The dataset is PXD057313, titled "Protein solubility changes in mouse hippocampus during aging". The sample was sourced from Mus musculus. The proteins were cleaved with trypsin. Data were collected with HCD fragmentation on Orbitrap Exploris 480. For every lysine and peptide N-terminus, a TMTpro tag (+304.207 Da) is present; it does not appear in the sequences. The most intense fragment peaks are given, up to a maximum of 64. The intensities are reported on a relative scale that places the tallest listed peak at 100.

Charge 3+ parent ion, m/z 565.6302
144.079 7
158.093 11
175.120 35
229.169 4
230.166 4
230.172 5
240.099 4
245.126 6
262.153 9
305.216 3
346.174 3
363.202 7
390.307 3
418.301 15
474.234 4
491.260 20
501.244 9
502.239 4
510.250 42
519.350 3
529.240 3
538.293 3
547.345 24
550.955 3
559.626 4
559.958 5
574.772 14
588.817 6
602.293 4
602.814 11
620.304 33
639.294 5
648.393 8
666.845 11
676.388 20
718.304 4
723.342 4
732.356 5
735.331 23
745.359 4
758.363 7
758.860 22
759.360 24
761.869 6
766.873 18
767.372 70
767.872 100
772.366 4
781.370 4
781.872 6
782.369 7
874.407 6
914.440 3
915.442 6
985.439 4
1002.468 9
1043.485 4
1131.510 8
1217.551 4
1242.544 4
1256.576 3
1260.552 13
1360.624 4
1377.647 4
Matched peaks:
y1-NH3: 158.093
y1: 175.120
y2-NH3: 245.126
y2: 262.153
whole tag: 305.216
y3-NH3: 346.174
y3: 363.202
a1: 390.307
b1: 418.301
y4-NH3: 474.234
y4: 491.260
y8-H2O++: 501.244
y8++: 510.250
a2: 519.350
internal EQRD: 529.240
b6++: 538.293
b2: 547.345
precursor-H2O+++: 559.626
precursor-NH3+++: 559.958
y9++: 574.772
y5-H2O: 602.293
b7++: 602.814
y5: 620.304
y10++: 639.294
a3: 648.393
b8++: 666.845
b3: 676.388
y6-NH3: 718.304
y6: 735.331
y7-NH3: 874.407
y8-NH3: 1002.468
y9-NH3: 1131.510
y10-NH3: 1260.552
Peptide: LEEQRDEQTSR - secure, 99%
PTMs: only the fixed ones
Precursor mass error: +7.8 ppm
Explained intensity: 52%
From protein: Unconventional myosin-XVIIIa (Myo18a, Q9JMH9)
Taxon: Mus musculus
Observed mass: 1693.869 Da